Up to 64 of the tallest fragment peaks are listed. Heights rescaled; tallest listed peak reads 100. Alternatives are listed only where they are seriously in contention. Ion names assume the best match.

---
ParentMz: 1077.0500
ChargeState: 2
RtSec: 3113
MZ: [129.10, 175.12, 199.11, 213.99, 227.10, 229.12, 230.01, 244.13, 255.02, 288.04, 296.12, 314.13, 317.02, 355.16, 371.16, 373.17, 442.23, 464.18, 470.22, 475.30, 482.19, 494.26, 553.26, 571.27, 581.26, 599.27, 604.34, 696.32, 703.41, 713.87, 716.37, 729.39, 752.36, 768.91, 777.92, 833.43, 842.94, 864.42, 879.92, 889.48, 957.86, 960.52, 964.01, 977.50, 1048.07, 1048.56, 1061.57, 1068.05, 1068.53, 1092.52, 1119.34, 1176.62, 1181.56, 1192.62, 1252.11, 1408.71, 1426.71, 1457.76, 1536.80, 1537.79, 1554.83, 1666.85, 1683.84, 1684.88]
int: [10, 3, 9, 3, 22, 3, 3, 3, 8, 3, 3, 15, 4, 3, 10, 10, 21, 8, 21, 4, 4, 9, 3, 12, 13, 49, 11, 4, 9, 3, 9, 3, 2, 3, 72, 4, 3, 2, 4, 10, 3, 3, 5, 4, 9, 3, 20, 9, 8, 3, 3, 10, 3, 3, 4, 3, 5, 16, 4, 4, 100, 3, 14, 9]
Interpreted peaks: [(129.10, "y1-H2O"), (199.11, "a2"), (227.10, "b2"), (229.12, "VE internal"), (244.13, "SGV internal"), (296.12, "b3-H2O"), (314.13, "b3"), (371.16, "b4"), (373.17, "ESGV internal"), (442.23, "a5"), (470.22, "b5"), (475.30, "y4"), (494.26, "PPALD internal"), (571.27, "a6"), (581.26, "b6-H2O"), (599.27, "b6"), (604.34, "y5"), (696.32, "b7"), (703.41, "y6"), (729.39, "y13(2+)"), (768.91, "y14-H2O(2+)"), (777.92, "y14(2+)"), (833.43, "y15-H2O(2+)"), (864.42, "b9"), (889.48, "y7"), (960.52, "y8"), (964.01, "y18(2+)"), (977.50, "b10"), (1061.57, "y9"), (1068.05, "prec-H2O(2+)"), (1068.53, "prec-NH3(2+)"), (1092.52, "b11"), (1176.62, "y10"), (1457.76, "y13"), (1536.80, "y14-H2O"), (1537.79, "y14-NH3"), (1554.83, "y14"), (1666.85, "y15-NH3"), (1683.84, "y15")]
Peptide call: PESGVEPPALDTAWVEATRK - secure, 99%
Modifications: none
Bonds covered: 14 of 19
Precursor neutral mass: 2152.085 Da
Residues the ladder does not order: P1-E2, P8-A9, A17-K20

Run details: This sample is of Homo sapiens origin. These are HCD spectra.